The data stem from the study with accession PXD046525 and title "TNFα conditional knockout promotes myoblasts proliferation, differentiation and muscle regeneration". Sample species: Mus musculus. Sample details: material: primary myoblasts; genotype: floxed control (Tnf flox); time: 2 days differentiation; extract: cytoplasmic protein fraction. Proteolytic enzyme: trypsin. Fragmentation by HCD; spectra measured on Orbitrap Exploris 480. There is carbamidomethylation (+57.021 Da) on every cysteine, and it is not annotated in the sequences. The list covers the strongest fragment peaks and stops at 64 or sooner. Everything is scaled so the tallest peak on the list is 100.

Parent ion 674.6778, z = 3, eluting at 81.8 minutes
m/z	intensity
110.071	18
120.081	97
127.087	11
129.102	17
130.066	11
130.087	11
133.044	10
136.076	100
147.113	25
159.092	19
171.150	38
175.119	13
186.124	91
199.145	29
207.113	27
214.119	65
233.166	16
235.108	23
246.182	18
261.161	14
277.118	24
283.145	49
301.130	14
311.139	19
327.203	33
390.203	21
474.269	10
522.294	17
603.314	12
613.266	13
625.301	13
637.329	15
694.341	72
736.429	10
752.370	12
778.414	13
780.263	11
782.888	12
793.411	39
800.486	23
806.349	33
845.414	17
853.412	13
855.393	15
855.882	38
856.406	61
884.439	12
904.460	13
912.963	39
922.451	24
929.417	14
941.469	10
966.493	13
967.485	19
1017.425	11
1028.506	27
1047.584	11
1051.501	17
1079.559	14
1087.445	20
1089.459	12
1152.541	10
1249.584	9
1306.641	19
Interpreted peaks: 147.113 y1 +K; 246.182 y2 +V; 522.294 y4 +FE; 694.341 y6 +GD; 793.411 y7 +V; 922.451 y8 +E; 1051.501 y9 +E; 1152.541 y10 +T; 1249.584 y11 +P; 625.301 y11 2+; 214.119 b2 +NV; 327.203 b3 +I; 474.269 b4 +F; 603.314 b5 +E; 129.102 y1-H2O; 130.087 y1-NH3; 186.124 a2; 390.203 int(IFE); 120.081 immonium F
Peptide call: NVIFEIGPTEEVGDFEVK
Estimated confidence: 99%
PTMs: none; Elemental formula: C92H140N20O31; Calculated monoisotopic mass: 2020.9993 Da; Explained intensity: 39%; Backbone bonds with an ion: 13 of 17; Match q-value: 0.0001; Source protein: Ras GTPase-activating-like protein IQGAP1 (Iqgap1, Q9JKF1); Organism: Mus musculus; Measured neutral mass: 2021.012 Da; Order not fixed by the main ion series: N1-V2, I6-G7, G13-D14, F15-E16